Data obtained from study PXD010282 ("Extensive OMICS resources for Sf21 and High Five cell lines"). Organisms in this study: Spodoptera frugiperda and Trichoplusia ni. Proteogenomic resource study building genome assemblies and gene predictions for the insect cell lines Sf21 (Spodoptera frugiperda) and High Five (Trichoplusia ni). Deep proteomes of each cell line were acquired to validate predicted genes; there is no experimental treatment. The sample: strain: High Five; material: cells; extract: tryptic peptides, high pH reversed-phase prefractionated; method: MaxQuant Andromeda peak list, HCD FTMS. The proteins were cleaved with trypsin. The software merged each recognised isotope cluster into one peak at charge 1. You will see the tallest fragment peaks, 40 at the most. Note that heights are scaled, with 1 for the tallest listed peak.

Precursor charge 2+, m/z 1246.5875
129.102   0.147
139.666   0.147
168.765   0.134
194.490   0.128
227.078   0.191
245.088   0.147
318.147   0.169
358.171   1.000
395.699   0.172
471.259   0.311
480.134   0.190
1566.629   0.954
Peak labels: 1566.63 y13 | 245.09 b2 | 358.17 b3 | 471.26 b4 | 129.10 y1-H2O | 227.08 b2-H2O
Possible peptides:
1. [Carbamyl]-SNIILDVKPWDDETDMVAMEK: 40%
2. something unlisted: 60%
Neutral mass: 2491.160 Da